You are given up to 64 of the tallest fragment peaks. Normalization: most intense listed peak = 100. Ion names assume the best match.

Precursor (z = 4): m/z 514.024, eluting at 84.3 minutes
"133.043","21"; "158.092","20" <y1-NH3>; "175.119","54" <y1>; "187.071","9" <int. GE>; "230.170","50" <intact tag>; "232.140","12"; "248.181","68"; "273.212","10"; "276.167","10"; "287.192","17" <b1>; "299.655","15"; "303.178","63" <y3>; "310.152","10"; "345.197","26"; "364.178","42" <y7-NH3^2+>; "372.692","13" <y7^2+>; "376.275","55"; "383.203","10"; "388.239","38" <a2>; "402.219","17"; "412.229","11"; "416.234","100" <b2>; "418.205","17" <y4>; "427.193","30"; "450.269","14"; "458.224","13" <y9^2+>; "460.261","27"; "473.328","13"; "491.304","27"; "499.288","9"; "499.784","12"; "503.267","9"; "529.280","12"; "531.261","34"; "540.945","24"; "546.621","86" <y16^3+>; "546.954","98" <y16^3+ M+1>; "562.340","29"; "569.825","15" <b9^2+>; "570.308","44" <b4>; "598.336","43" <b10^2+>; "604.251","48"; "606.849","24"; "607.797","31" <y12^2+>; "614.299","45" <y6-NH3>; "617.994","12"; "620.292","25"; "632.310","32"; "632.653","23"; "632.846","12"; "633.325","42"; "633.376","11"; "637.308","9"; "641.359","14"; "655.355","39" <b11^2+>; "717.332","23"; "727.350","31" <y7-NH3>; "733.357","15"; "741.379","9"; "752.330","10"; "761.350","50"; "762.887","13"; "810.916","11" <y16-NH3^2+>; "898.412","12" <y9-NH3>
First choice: [+229.1629]-GEPGLRGEIGNP[+15.9949]GRDGAR
Reliability: 70%
Runners-up: none found
Neutral mass: 2052.067 Da

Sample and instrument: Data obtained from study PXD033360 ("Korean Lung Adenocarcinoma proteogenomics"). Species sampled: Homo sapiens. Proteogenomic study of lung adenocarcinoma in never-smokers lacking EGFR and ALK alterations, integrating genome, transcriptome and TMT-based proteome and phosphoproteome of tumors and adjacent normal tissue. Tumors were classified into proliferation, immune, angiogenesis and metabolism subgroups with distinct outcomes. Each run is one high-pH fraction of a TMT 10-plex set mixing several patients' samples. Experimental condition: material: lung tissue; clinical group: never-smoker lung adenocarcinoma without EGFR or ALK alteration; extract: tryptic peptides, high-pH reversed-phase fraction, global proteome; fraction: 19. The proteins had been digested by trypsin. Data were collected with HCD fragmentation on Q Exactive.